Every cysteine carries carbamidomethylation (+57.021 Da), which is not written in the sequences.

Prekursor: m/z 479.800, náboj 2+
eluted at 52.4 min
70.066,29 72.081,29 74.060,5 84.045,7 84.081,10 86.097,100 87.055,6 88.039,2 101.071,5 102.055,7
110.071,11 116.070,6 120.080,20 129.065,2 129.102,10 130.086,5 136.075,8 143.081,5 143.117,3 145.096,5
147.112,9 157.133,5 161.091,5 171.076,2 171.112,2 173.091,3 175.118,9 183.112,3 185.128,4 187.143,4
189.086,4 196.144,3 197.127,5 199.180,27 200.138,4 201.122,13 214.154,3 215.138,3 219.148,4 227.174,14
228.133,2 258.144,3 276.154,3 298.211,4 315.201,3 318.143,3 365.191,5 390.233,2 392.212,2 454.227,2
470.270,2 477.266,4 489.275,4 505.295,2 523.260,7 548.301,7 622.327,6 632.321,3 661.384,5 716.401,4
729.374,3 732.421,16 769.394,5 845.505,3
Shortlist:
  ILALASSGVK	firm, 99%
PTMs: none
Elemental formula: C43H79N11O13
Intensity explained: 51%
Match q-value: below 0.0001
Observed mass: 957.585 Da
Identified fragments:
mz,ion
72.081,V immonium
84.081,K-NH3 immonium
86.097,L/I immonium
129.102,y1-H2O+
130.086,y1-NH3+
147.112,y1+
157.133,internal LA-CO
185.128,internal LA
199.180,a2+
227.174,b2+
298.211,b3+
390.233,y4+
477.266,y5+
548.301,y6+
661.384,y7+
732.421,y8+
845.505,y9+

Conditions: Sample source (organism): Sparus aurata. Sample details: material: skin mucus; treatment: hypoxia. The proteins were cleaved with trypsin. What were the spectra measured on? Q Exactive.